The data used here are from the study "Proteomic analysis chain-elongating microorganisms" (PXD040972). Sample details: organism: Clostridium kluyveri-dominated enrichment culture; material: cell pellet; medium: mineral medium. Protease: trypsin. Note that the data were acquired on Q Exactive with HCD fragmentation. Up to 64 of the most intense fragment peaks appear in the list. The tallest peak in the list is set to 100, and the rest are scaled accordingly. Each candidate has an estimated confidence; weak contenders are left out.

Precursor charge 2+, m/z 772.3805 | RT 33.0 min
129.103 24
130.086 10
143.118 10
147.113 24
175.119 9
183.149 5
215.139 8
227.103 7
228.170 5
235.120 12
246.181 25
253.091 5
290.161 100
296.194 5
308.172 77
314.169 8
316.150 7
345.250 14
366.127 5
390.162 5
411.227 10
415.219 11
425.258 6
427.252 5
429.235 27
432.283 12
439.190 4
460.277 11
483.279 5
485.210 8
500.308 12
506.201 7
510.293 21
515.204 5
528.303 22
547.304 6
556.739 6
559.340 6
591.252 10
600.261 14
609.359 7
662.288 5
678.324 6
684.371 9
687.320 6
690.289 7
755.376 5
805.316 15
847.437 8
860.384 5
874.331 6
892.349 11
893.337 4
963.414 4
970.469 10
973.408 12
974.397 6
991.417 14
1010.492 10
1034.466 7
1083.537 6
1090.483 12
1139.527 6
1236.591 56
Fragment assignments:
* 147.113 = y1
* 246.181 = y2
* 345.250 = y3
* 432.283 = y4
* 547.304 = y5
* 684.371 = y6
* 847.437 = y7
* 1010.492 = y8
* 1139.527 = y9
* 1236.591 = y10
* 687.320 = y11^2+
* 308.172 = b3
* 860.384 = b7
* 556.739 = b9^2+
* 600.261 = b10^2+
* 129.103 = y1-18
* 130.086 = y1-17
* 228.170 = y2-18
* 415.219 = y7-18^2+
* 678.324 = y11-18^2+
* 290.161 = b3-18
* 591.252 = b10-18^2+
* 143.118 = a2
* 227.103 = internal PE
* 235.120 = internal HP
* 253.091 = internal HD
* 439.190 = internal HDSV
* 690.289 = internal PEYYH
* 805.316 = internal PEYYHD
Candidates:
  GIHPEYYHDSVVK [almost certain]
Modified residues: none
Formula: C71H102N18O21
Monoisotopic mass: 1542.7467 Da
Precursor error: -0.2 ppm
Share of listed intensity explained: 62%
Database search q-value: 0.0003
Measured neutral mass: 1542.746 Da
Stretches of unproven order: G1-I2